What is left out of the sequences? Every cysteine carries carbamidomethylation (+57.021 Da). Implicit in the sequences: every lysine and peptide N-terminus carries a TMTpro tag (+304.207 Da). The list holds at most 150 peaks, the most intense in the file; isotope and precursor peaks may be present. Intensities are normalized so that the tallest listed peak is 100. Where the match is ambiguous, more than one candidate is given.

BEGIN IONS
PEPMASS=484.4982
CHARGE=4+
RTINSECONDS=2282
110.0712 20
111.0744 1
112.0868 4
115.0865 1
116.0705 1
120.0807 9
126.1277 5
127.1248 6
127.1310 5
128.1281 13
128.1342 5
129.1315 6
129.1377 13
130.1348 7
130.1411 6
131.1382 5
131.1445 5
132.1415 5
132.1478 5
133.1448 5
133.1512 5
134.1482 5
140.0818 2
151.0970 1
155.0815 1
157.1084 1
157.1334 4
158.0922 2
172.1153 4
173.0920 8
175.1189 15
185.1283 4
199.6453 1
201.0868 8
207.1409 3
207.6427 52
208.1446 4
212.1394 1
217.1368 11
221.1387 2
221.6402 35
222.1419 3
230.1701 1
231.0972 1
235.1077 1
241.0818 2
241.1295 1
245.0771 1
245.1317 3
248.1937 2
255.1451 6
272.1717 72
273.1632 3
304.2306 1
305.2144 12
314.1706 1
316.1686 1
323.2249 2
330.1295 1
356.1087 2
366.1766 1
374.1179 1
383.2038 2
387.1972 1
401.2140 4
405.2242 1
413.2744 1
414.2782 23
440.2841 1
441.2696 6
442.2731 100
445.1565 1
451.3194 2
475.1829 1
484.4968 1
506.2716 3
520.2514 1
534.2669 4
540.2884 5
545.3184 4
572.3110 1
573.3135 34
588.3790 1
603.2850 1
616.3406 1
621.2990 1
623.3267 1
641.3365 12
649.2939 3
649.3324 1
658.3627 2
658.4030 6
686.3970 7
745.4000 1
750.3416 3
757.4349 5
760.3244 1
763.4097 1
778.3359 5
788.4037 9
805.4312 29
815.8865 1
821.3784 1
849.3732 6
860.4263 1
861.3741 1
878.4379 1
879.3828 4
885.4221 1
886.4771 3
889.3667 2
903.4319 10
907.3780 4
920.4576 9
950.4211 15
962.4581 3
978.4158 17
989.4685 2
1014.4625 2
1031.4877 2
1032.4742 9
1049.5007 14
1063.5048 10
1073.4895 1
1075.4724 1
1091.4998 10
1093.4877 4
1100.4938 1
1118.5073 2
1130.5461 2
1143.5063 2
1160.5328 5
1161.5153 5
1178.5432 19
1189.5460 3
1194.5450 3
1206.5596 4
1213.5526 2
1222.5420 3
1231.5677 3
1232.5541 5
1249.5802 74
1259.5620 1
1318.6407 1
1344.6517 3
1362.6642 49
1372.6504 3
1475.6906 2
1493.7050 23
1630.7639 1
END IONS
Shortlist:
1) HMLAEEDFTREPR	0.99
Modified residues: only the fixed ones
Molecular formula: C77[13C]7H132N22[15N]2O26S
Calculated monoisotopic mass: 1933.9641 Da
Error: -0.2 ppm
Cleavages seen: 11 of 12
Species: Rattus norvegicus
Measured neutral mass: 1933.964 Da
Order not fixed by the main ion series: T9-R10
Annotated peaks: 175.1189 = y1, 272.1717 = y2, 401.2140 = y3, 658.3627 = y5, 805.4312 = y6, 920.4576 = y7, 1049.5007 = y8, 1178.5432 = y9, 1249.5802 = y10, 1362.6642 = y11, 1493.7050 = y12, 442.2731 = b1, 221.6402 = b1²⁺, 573.3135 = b2, 686.3970 = b3, 757.4349 = b4, 886.4771 = b5, 1130.5461 = b7, 157.1084 = y1-H2O, 158.0922 = y1-NH3, 255.1451 = y2-NH3, 383.2038 = y3-H2O, 540.2884 = y4-NH3, 641.3365 = y5-NH3, 788.4037 = y6-NH3, 903.4319 = y7-NH3, 1031.4877 = y8-H2O, 1032.4742 = y8-NH3, 1160.5328 = y9-H2O, 1161.5153 = y9-NH3, 1231.5677 = y10-H2O, 1232.5541 = y10-NH3, 1344.6517 = y11-H2O, 1475.6906 = y12-H2O, 414.2782 = a1, 545.3184 = a2, 658.4030 = a3, 484.4968 = prec⁴⁺, 157.1334 = internal LA-CO, 173.0920 = internal AE-CO, 185.1283 = internal LA, 201.0868 = internal AE, 217.1368 = internal ML-CO, 245.0771 = internal ED, 245.1317 = internal ML, 314.1706 = internal LAE, 316.1686 = internal MLA, 330.1295 = internal AEE, 356.1087 = internal EED-H2O, 374.1179 = internal EED, 387.1972 = internal TRE, 405.2242 = internal FTR, 445.1565 = internal AEED, 520.2514 = internal DFTR, 534.2669 = internal FTRE, 110.0712 = H immonium, 112.0868 = R-NH3 immonium, 120.0807 = F immonium, 305.2144 = tag ion, 126.1277 = reporter ion, 127.1248 = reporter ion, 127.1310 = reporter ion, 128.1281 = reporter ion, 128.1342 = reporter ion, 129.1315 = reporter ion, 129.1377 = reporter ion, 130.1348 = reporter ion, 130.1411 = reporter ion, 131.1382 = reporter ion, 131.1445 = reporter ion, 132.1415 = reporter ion, 132.1478 = reporter ion, 133.1448 = reporter ion, 133.1512 = reporter ion, 134.1482 = reporter ion, 111.0744 = H immonium+i, 222.1419 = b1²⁺+i

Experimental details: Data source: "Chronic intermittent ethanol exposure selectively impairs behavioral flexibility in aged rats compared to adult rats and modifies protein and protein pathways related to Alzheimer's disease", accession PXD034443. Taxonomy: Rattus norvegicus. The sample: material: hippocampus; time: young adult (8 weeks old at start); tmt mix: ethanol gavage and water gavage rats; fraction: 15. Digestion: trypsin. The experiment used Q Exactive HF as its mass spectrometer.